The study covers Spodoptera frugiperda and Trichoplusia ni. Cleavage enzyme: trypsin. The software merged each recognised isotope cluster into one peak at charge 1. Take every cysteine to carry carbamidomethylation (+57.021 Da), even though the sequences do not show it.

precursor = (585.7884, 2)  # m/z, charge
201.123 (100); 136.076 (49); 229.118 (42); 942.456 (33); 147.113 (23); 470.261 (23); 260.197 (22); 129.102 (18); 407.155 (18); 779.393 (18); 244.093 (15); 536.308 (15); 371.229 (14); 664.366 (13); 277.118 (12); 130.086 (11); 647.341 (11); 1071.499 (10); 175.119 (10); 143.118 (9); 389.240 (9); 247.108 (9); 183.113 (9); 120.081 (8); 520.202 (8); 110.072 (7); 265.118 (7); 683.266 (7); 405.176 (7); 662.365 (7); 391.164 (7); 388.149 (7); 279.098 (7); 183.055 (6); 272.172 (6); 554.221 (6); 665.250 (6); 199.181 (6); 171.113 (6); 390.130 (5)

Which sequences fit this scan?
VEYDQFELK (confidence 0.99)

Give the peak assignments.
y1 +K = 147.11 | y2 +L = 260.20 | y3 +E = 389.24 | y4 +F = 536.31 | y5 +Q = 664.37 | y6 +D = 779.39 | y7 +Y = 942.46 | y8 +E = 1071.50 | b2 +VE = 229.12 | y1-H2O = 129.10 | y1-NH3 = 130.09 | y3-H2O = 371.23 | y5-NH3 = 647.34 | a2 = 201.12 | DQ internal = 244.09 | FE internal = 277.12 | YD internal = 279.10 | DQF internal = 391.16 | QFE internal = 405.18 | YDQ internal = 407.16 | DQFE internal = 520.20 | YDQF internal = 554.22 | immonium F = 120.08 | immonium Y = 136.08

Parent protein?
SFRICE_023336 (SFRICE_023336, A0A2H1WRD4, Spodoptera frugiperda), residues 185 to 193; the same sequence is also encoded elsewhere (other genes: 1).

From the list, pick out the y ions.
y1, y2, y3, y4, y5, y6, y7 and y8.